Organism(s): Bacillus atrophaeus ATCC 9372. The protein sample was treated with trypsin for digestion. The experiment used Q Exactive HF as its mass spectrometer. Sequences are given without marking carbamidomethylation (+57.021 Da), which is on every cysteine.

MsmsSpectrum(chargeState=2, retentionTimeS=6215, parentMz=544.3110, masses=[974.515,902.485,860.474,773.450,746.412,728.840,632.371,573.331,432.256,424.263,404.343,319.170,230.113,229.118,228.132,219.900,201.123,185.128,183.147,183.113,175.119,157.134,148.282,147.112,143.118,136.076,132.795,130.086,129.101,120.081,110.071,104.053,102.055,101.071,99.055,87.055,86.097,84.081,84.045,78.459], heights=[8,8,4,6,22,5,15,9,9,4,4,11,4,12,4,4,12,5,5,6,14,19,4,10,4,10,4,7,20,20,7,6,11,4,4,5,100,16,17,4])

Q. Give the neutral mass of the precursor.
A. The m/z less the proton mass (1.00728), all multiplied by 2, is 1086.607 Da.

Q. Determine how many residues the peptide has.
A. Its length is 10 residues.

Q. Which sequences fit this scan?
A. LDINSLIGSR, probability 99%

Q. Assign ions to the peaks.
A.
L/I immonium 86.097
N immonium 87.055
y_1 175.119
a_2 201.123
int IN 228.132
b_2 229.118
y_3 319.170
y_4 432.256
y_6 632.371
y_7 746.412
y_9 974.515

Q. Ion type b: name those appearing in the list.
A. b2.

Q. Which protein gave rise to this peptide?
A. Uncharacterized protein (BATR1942_05130, A0ABN3Z7F8), residues 473 to 482.

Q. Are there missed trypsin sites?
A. No.

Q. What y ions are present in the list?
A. y1, y3, y4, y6, y7 and y9.